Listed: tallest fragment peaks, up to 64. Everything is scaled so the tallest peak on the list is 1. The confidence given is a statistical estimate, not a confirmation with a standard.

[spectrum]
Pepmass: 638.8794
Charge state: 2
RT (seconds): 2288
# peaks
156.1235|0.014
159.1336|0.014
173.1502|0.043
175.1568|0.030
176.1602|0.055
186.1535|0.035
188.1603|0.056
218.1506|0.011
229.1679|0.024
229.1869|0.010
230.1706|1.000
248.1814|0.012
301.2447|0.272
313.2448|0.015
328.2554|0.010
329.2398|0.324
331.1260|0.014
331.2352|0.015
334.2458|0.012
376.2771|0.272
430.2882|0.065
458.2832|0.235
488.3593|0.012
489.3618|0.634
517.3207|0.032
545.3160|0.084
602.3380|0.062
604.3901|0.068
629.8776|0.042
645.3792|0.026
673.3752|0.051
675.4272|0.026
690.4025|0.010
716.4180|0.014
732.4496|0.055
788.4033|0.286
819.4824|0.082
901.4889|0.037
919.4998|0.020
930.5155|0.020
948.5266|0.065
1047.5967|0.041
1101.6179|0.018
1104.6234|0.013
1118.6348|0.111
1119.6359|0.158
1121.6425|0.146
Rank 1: [TMT6plex]-VESGADLK[TMT6plex]
Posterior probability: 99%
Modified residues: a TMT 6/10/11-plex tag on the N-terminus and a TMT 6/10/11-plex tag on K8
Formula: C50[13C]8H99N11[15N]2O18
Precursor mass error: +0.2 ppm
Explained intensity: 81%
Cleavages seen: 7 of 7
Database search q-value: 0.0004
Source protein: Glycogen [starch] synthase (Glys, Q9VFC8)
Taxon: Drosophila melanogaster
Order taken from the database: none
Interpreted peaks: y1 (376.2771), y2 (489.3618), y3 (604.3901), y4 (675.4272), y5 (732.4496), y6 (819.4824), y7 (948.5266), b1 (329.2398), b2 (458.2832), b3 (545.3160), b4 (602.3380), b5 (673.3752), b6 (788.4033), b7 (901.4889), y7-H2O (930.5155), a1 (301.2447), a2 (430.2882), a3 (517.3207), a5 (645.3792), parent-H2O++ (629.8776), internal-SGAD (331.1260), cleaved tag (230.1706)

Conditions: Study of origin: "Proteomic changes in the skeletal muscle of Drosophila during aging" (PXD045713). In terms of species, the sample is from Drosophila melanogaster. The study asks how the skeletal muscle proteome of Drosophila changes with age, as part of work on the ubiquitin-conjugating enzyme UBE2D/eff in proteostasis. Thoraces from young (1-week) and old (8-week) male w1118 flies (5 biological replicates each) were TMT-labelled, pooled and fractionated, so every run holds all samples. Experimental condition: run type: fraction series; strain: w1118; material: thorax (skeletal muscle), male; mixed conditions: age 1 week and 8 weeks; fraction: 8. Digestion of the proteins employed trypsin. The instrument in this experiment was Orbitrap Fusion; ions were fragmented by HCD.